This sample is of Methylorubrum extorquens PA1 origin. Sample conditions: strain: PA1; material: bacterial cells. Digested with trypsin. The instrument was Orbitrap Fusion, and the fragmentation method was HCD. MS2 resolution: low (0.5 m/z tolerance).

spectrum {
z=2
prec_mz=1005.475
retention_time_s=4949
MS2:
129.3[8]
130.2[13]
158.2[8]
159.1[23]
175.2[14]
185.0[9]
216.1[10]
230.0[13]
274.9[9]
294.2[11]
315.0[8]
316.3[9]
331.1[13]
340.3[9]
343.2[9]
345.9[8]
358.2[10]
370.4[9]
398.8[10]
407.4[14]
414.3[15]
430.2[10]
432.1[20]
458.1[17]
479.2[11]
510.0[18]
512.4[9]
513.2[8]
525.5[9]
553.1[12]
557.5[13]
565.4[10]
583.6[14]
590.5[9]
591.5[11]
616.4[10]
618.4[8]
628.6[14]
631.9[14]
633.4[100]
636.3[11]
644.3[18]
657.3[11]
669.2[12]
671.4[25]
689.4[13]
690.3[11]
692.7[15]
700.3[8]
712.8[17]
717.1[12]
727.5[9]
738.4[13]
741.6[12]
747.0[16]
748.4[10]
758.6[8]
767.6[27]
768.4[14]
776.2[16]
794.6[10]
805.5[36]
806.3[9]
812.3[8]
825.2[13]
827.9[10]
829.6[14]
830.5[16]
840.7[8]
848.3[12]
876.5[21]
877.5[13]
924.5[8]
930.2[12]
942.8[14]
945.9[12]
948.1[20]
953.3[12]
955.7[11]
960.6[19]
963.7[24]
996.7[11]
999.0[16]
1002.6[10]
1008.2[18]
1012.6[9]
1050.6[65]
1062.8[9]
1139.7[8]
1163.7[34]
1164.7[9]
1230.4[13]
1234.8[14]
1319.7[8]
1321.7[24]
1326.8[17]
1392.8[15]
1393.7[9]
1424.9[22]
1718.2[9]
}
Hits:
- TSNEWASALSSAGDPELFK (prob. 99%)
Molecular formula: C88H132N22O32 | Theoretical neutral mass: 2008.9378 Da | Explained intensity: 41% | Bonds covered: 13 of 18 | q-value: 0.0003 | Taxon: Methylorubrum extorquens | Observed mass: 2008.935 Da
Fragment ions:
y2 +FK 294.2
y3 +L 407.4
y5 +PE 633.4
y6 +D 748.4
y7 +G 805.5
y8 +A 876.5
y9 +S 963.7
y10 +S 1050.6
y11 +L 1163.7
y12 +A 1234.8
y13 +S 1321.7
y14 +A 1392.8
b4 432.1
b5 +W 618.4
b6 +A 689.4
b7 +S 776.2
b9 +AL 960.6
y1-NH3 130.2
y5-NH3 616.4
b4-H2O 414.3
b6-H2O 671.4
b8-NH3 830.5
p-H2O 2+ 996.7
immonium W 159.1
y7 13C 806.3
y8 13C 877.5
y11 13C 1164.7
y14 13C 1393.7